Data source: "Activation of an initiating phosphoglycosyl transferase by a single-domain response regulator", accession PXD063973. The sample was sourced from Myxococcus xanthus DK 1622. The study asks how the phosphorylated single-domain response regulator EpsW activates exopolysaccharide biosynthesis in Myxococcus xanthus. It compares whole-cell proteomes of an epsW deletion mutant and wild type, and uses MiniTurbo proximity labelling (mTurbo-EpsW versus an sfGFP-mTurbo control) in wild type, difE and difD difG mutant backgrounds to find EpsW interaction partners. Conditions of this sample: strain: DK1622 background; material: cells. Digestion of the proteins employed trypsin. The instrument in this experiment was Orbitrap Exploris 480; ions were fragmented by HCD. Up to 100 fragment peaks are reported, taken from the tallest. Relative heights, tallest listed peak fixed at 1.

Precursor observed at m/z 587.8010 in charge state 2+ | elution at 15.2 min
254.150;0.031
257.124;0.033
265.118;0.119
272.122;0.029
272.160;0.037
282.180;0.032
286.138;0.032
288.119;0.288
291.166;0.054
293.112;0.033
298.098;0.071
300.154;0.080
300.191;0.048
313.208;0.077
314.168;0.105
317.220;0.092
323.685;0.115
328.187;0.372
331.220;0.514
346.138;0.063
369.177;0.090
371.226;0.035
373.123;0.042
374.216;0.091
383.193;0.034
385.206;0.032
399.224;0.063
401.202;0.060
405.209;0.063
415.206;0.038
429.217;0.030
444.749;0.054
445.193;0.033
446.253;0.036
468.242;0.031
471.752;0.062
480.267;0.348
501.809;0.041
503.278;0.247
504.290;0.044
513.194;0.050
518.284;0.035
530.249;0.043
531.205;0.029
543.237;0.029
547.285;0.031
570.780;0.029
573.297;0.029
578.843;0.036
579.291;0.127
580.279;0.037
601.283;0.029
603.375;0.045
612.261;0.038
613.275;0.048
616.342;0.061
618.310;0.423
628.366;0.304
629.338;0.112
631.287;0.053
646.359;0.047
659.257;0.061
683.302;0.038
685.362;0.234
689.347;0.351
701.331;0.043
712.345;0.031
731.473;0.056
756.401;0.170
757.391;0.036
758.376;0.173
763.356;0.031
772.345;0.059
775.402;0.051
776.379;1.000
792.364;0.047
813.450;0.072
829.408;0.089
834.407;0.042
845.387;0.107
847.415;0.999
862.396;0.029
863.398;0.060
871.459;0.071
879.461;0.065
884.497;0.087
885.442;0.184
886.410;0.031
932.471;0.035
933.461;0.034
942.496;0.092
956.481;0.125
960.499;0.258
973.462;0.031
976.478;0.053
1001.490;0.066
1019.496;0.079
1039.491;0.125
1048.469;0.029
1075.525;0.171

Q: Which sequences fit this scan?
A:
1) VDIASAN[+0.9840]GEAVK (prob. 99%)

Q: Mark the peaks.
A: 317.220 (y_3), 503.278 (y_5), 618.310 (y_6), 689.347 (y_7), 776.379 (y_8), 847.415 (y_9), 960.499 (y_10), 1075.525 (y_11), 328.187 (b_3), 399.224 (b_4), 601.283 (y_6-NH3), 829.408 (y_9-H2O), 415.206 (y_9-H2O^2+), 942.496 (y_10-H2O), 471.752 (y_10-H2O^2+), 468.242 (b_5-H2O), 300.191 (a_3), 371.226 (a_4), 579.291 (precursor-NH3^2+), 254.150 (internal-IAS-H2O), 272.160 (internal-IAS), 300.154 (internal-DIA)

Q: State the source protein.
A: Polyribonucleotide nucleotidyltransferase (pnp, Q1DAM1), residues 595 to 606.

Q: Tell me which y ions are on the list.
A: y3, y5, y6, y7, y8, y9, y10 and y11.

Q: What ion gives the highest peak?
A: The ion y_8 accounts for m/z 776.379: the last 8 residues (SANGEAVK), charge 1+.

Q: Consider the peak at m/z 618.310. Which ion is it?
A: m/z 618.310, ion y_6, the last 6 residues (NGEAVK), charge 1+.